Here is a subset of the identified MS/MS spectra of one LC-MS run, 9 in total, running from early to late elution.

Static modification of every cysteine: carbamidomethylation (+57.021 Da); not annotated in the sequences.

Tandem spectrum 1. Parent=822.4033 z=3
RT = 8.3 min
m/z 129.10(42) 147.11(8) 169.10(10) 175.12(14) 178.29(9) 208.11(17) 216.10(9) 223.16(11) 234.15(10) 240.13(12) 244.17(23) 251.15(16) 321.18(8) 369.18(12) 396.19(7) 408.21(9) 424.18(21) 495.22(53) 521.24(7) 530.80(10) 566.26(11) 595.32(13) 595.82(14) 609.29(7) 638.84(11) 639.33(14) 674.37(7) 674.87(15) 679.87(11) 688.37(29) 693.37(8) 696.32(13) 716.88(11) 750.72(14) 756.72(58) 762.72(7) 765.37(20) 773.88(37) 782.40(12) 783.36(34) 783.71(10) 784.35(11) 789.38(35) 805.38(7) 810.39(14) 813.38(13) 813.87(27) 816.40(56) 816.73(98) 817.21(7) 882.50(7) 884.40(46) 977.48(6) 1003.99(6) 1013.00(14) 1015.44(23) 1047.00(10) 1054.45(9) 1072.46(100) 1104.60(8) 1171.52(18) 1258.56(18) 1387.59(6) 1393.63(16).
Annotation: {"y1-H2O+": 129.10, "y1+": 147.11, "int. PA": 169.10, "b2-H2O+": 208.11, "int. TN": 216.10, "y2+": 234.15, "int. PAA": 240.13, "y3+": 321.18, "int. PAAE": 369.18, "y4+": 408.21, "b4-NH3+": 424.18, "b5-NH3+": 495.22, "b11-H2O++": 530.80, "b6-NH3+": 566.26, "b12-H2O++": 595.32, "b12-H2O++ isotope": 595.82, "y6+": 609.29, "b13-H2O++": 638.84, "b13-NH3++": 639.33, "b14-H2O++": 688.37, "b7-H2O+": 693.37, "y7+": 696.32, "b15-H2O++": 716.88, "b16-H2O++": 782.40, "y17++": 813.87, "p-H2O+++": 816.40, "p-NH3+++": 816.73, "y9+": 884.40, "y20++": 977.48, "y21-H2O++": 1003.99, "y21++": 1013.00, "y10+": 1015.44, "y11-H2O+": 1054.45, "y11+": 1072.46, "y12+": 1171.52, "y13+": 1258.56, "y14+": 1387.59}
Suggested sequence: QPTNAAKKPAAESVGMTSSNSSSSK (99%)
Calculated mass: 2464.1864 Da; Matched intensity: 65%; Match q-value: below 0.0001; Protein: Serine/threonine-protein kinase 33 (Stk33, Q924X7); Order taken from the database: Q1-N4, A6-K8, P9-A11, T17-S18, N20-S21

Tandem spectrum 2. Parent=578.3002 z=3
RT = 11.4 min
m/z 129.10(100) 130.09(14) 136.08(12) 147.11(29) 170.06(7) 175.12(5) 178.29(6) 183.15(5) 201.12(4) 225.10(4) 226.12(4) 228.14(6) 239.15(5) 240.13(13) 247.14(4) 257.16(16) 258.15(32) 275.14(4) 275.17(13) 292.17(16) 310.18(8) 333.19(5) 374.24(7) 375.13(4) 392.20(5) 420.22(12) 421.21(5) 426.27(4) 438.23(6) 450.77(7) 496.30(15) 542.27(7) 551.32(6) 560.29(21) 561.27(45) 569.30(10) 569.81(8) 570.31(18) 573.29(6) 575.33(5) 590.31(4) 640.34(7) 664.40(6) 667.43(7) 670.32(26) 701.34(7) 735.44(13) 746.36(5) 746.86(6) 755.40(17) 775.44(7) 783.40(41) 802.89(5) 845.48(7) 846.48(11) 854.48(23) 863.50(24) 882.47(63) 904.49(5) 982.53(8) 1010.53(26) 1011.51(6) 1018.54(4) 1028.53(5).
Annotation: {"y1-H2O+": 129.10, "y1-NH3+": 130.09, "y1+": 147.11, "y2+": 333.19, "b5+": 573.29, "y4+": 575.33, "b6+": 701.34, "y12++": 746.36, "y12++ isotope": 746.86, "y6+": 775.44, "y13++": 802.89, "y7+": 904.49}
Suggested sequence: KITDDQQESLNKWK (90%)
Calculated mass: 1731.8792 Da; Matched intensity: 23%; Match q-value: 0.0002; Protein: Lupus La protein homolog (Ssb, P32067); Order taken from the database: T3-D5, S9-L10, N11-K12

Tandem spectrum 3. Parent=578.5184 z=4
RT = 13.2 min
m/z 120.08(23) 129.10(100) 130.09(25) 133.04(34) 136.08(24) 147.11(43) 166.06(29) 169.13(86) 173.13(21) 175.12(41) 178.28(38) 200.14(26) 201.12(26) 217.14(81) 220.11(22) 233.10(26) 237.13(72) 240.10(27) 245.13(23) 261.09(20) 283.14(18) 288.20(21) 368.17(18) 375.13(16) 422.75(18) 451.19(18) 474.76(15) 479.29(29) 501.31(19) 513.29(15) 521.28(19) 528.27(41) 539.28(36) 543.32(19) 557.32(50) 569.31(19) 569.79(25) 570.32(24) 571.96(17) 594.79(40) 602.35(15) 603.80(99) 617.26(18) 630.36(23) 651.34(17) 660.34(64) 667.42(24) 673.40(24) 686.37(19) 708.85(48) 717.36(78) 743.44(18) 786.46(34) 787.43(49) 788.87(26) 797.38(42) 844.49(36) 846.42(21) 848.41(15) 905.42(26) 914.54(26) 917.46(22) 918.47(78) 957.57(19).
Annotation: {"y1-H2O+": 129.10, "y1-NH3+": 130.09, "imm C(cam)": 133.04, "y1+": 147.11, "a2+": 217.14, "b2+": 245.13, "y8++": 474.76, "y9++": 539.28, "y10-H2O++": 594.79, "y10++": 603.80, "b5+": 617.26, "y11-H2O++": 651.34, "y11++": 660.34, "y6-NH3+": 673.40, "y12-NH3++": 708.85, "y12++": 717.36, "y13-NH3++": 788.87, "y13++": 797.38, "y15++": 905.42}
Suggested sequence: LMEQDTCNLEEEERKASTK (99%)
Calculated mass: 2310.0468 Da; Matched intensity: 40%; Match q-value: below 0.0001; Protein: Structural maintenance of chromosomes protein 5 (Smc5, Q8CG46); Order taken from the database: L1-M2, E3-Q4, E12-T18
Likely interfering peptide: SLLTIEKTPR, 2+, precursor 579.35. Ions: y1+ 175.12, b2+ 201.12, y4+ 501.31, y5+ 630.36, y6+ 743.44, y7+ 844.49, y8+ 957.57

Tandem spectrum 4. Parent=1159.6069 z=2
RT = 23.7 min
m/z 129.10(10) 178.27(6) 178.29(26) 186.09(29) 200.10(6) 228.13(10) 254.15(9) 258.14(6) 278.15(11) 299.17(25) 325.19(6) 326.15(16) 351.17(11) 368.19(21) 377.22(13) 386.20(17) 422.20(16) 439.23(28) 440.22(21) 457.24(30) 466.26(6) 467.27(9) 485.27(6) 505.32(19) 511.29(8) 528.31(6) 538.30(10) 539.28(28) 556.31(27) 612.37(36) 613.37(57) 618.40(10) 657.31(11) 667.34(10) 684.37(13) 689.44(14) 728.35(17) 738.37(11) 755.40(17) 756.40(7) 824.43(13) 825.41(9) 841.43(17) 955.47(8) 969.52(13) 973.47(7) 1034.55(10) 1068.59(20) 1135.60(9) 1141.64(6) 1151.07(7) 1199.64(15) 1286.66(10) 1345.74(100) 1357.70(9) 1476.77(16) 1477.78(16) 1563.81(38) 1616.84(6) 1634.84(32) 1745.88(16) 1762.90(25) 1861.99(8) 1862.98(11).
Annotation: {"y1-H2O+": 129.10, "b2+": 186.09, "int. QA": 200.10, "int. NL": 228.13, "int. SAV": 258.14, "y2+": 278.15, "b3+": 299.17, "b4-H2O+": 368.19, "y3+": 377.22, "b4+": 386.20, "b5-H2O+": 439.23, "b5-NH3+": 440.22, "b5+": 457.24, "y4+": 505.32, "a6+": 528.31, "b6-H2O+": 538.30, "b6-NH3+": 539.28, "b6+": 556.31, "y5+": 618.40, "int. PLTSEE": 657.31, "b7-NH3+": 667.34, "b7+": 684.37, "y6+": 689.44, "b8-NH3+": 738.37, "b8+": 755.40, "b9-H2O+": 824.43, "b9-NH3+": 825.41, "b10-H2O+": 955.47, "b10+": 973.47, "y9+": 1034.55, "y10+": 1135.60, "y12+": 1345.74, "y13+": 1476.77, "y13+ isotope": 1477.78, "y14+": 1563.81, "y15-H2O+": 1616.84, "y15+": 1634.84, "y16-NH3+": 1745.88, "y16+": 1762.90, "y17+": 1861.99, "y17+ isotope": 1862.98}
Suggested sequence: ANLSAVQASMPLTSEEALKVMK (99%)
Calculated mass: 2317.2022 Da; Matched intensity: 69%; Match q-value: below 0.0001; Protein: Serine/threonine-protein kinase 31 (Stk31, Q99MW1); Order taken from the database: A1-N2, P11-L12, S14-E16, M21-K22

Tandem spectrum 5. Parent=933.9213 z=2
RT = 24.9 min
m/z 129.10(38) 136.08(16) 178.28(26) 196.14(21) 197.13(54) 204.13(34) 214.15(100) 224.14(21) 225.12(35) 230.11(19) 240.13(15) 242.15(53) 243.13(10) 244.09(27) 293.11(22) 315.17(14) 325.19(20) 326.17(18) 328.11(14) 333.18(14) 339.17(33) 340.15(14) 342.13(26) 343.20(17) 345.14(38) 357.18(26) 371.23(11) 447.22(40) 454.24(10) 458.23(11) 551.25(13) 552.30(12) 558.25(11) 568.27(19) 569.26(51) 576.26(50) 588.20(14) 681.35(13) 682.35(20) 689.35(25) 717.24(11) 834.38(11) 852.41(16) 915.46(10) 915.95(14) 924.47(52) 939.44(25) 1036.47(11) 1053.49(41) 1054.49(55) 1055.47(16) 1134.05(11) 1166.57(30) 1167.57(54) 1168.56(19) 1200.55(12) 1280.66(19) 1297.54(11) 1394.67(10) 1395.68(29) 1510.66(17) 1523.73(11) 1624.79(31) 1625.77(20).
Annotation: {"imm Y": 136.08, "a2+": 214.15, "b2-H2O+": 224.14, "b2-NH3+": 225.12, "b2+": 242.15, "y2-H2O+": 293.11, "int. LDP": 326.17, "b3-H2O+": 339.17, "b3-NH3+": 340.15, "int. DPE": 342.13, "b3+": 357.18, "int. IEK": 371.23, "b4+": 454.24, "y4+": 552.30, "y9-H2O++": 576.26, "int. PEDMD": 588.20, "y5+": 681.35, "int. PEDMDE": 717.24, "b14-H2O++": 834.38, "b11-H2O+": 1297.54, "y12+": 1510.66}
Suggested sequence: QLDPEDMDEIEKIEY (90%)
Calculated mass: 1865.8241 Da; Matched intensity: 33%; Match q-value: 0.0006; Protein: ATP-dependent RNA helicase DDX25 (Ddx25, Q9QY15); Order taken from the database: Q1-L2, E5-I10, K12-Y15
Likely interfering peptide: QLTQDLLNSYIENEGK, 2+, precursor 932.97. Ions: y2+ 204.13, y3+ 333.18, b3+ 343.20, y4+ 447.22, y6+ 689.35, y7+ 852.41, y8+ 939.44, y9+ 1053.49, y10+ 1166.57, y12+ 1394.67

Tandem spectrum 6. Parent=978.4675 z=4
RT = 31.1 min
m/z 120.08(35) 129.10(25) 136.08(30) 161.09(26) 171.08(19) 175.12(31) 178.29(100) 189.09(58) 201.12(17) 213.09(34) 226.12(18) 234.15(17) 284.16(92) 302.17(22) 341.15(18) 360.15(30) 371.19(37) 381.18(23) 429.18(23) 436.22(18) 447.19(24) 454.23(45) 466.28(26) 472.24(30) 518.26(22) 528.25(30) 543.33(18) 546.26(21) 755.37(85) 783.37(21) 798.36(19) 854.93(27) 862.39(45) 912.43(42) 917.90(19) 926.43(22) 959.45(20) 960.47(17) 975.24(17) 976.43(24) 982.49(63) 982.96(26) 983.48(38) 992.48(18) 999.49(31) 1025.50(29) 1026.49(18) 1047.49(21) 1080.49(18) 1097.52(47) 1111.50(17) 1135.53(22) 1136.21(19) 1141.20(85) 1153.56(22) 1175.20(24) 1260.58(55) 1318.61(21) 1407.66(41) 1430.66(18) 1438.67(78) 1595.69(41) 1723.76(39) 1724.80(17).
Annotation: {"imm F": 120.08, "imm Y": 136.08, "a2+": 161.09, "b2-H2O+": 171.08, "y1+": 175.12, "b2+": 189.09, "int. SL": 201.12, "int. PD": 213.09, "b3-H2O+": 284.16, "b3+": 302.17, "int. PDF": 360.15, "b4-H2O+": 371.19, "int. PDFS": 447.19, "y3+": 466.28, "b5-H2O+": 472.24, "int. PDFSV": 546.26, "y6+": 755.37, "int. PKDWQQ": 783.37, "y13++": 798.36, "y15++": 862.39, "y16-NH3++": 917.90, "y16++": 926.43, "y24+++": 959.45, "y8+": 982.49, "y17++": 982.96, "y25+++": 992.48, "y18++": 1047.49, "y9-NH3+": 1080.49, "y9+": 1097.52, "y19++": 1111.50, "y29+++": 1141.20, "y10+": 1260.58, "y11+": 1407.66, "y24++": 1438.67, "y15+": 1723.76}
Suggested sequence: TSLSTPDFSVPKDWQQELQGAGMFYDNISSDYKR (90%)
Calculated mass: 3909.8156 Da; Matched intensity: 62%; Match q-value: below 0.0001; Protein: Synaptonemal complex protein 2 (Sycp2, Q9CUU3); Order taken from the database: T1-S2, S4-T5, P6-S9, P11-Q15, G20-A21, G22-M23, N27-I28, S29-D31, Y32-K33

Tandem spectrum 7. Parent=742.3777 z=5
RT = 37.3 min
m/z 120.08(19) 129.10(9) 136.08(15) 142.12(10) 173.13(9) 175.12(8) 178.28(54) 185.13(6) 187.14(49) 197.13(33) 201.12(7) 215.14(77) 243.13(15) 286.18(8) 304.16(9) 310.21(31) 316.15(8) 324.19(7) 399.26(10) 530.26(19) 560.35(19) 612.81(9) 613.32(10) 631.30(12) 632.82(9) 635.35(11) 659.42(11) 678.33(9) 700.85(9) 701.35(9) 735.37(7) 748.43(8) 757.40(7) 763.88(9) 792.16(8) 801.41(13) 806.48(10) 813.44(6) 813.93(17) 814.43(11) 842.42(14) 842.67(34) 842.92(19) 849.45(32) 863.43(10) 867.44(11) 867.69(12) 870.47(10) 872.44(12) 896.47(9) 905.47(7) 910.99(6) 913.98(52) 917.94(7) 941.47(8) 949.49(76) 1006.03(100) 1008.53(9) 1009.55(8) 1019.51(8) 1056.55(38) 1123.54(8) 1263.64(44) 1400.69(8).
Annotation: {"imm F": 120.08, "y1+": 175.12, "a2+": 215.14, "b2+": 243.13, "b3-H2O+": 324.19, "y5+": 560.35, "y11++": 612.81, "y11++ isotope": 613.32, "y6+": 659.42, "y12++": 678.33, "y7+": 806.48, "y16++": 863.43, "b8-H2O+": 867.44, "y17-H2O++": 910.99, "y9+": 1008.53}
Suggested sequence: EIVSDLIDSCMKNLHNITGVLMTDSDFVSAVKR (90%)
Calculated mass: 3706.8369 Da; Matched intensity: 20%; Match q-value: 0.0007; Order taken from the database: E1-I2, V3-I17, T18-L21, T23-D24, S25-D26, S29-K32

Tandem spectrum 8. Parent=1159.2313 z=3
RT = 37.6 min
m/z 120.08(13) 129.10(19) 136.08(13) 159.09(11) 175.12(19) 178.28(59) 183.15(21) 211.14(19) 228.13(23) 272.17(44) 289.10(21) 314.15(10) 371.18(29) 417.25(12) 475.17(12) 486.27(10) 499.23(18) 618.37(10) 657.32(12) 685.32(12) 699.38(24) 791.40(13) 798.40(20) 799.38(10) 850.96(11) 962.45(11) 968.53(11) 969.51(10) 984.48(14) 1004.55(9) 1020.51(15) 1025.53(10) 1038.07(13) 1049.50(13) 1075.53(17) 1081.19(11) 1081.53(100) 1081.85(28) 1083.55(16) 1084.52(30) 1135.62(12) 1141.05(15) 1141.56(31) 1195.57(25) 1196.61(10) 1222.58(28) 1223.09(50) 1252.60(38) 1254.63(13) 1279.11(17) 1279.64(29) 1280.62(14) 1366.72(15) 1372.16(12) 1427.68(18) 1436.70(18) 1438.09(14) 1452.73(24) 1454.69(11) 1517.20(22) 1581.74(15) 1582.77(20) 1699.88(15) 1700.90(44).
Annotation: {"imm F": 120.08, "imm Y": 136.08, "imm W": 159.09, "y1+": 175.12, "y2+": 272.17, "b3-H2O+": 314.15, "int. PLC": 371.18, "int. CQW": 475.17, "int. PLCQ": 499.23, "y14++": 791.40, "y8+": 984.48, "y20-H2O++": 1075.53, "y28+++": 1081.19, "y9+": 1081.53, "y20++": 1084.52, "y21++": 1141.05, "y21++ isotope": 1141.56, "b9+": 1195.57, "y22++": 1222.58, "y22++ isotope": 1223.09, "y11+": 1252.60, "y23++": 1279.11, "y24++": 1372.16, "y25-NH3++": 1427.68, "y13+": 1452.73, "y14+": 1581.74}
Suggested sequence: FSPLCQWLYLEAADTVESLGNPGHEEFLPR (90%)
Calculated mass: 3474.6554 Da; Matched intensity: 49%; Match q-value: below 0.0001; Protein: Ubiquitin-like modifier-activating enzyme 6 (Uba6, Q8C7R4); Order taken from the database: F1-S2, P3-Q6, E11-V16, S18-L19, G20-N21, G23-L28

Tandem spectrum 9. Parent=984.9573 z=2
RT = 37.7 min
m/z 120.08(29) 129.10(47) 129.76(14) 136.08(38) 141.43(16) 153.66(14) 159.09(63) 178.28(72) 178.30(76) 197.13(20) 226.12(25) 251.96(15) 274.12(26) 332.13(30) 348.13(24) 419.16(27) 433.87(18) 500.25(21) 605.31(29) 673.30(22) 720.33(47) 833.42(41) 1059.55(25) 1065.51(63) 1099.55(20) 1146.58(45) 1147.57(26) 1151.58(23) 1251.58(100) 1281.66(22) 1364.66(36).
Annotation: {"y1-H2O+": 129.10, "imm W": 159.09, "b2+": 274.12, "int. MEA": 332.13, "int. EALW": 500.25, "y5+": 605.31, "y6+": 720.33, "y7+": 833.42, "y9+": 1065.51, "y10+": 1251.58, "y11+": 1364.66}
Suggested sequence: WSMEALWTMIDCLQGK (90%)
Calculated mass: 1967.8944 Da; Matched intensity: 47%; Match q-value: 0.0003; Protein: RING finger protein 17 (Rnf17, Q99MV7); Order taken from the database: W1-S2, M3-A5, T8-M9, C12-K16

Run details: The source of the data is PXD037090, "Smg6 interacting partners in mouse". Taxon: Mus musculus. The study asks how the NMD endonuclease SMG6 acts in male germ cells and whether it links to the chromatoid body and the piRNA pathway. Testis lysates from adult mice were immunoprecipitated with anti-SMG6, anti-SMG7 or rabbit IgG control, and the bound proteins were identified by mass spectrometry. Sample details: material: chromatoid body from testis; genotype: control (Smg6 floxed, Ngn3-Cre negative); extract: DDX4 immunoprecipitation (chromatoid body isolation). Digestion was done with trypsin. Recorded with HCD fragmentation (instrument: LTQ Orbitrap Elite).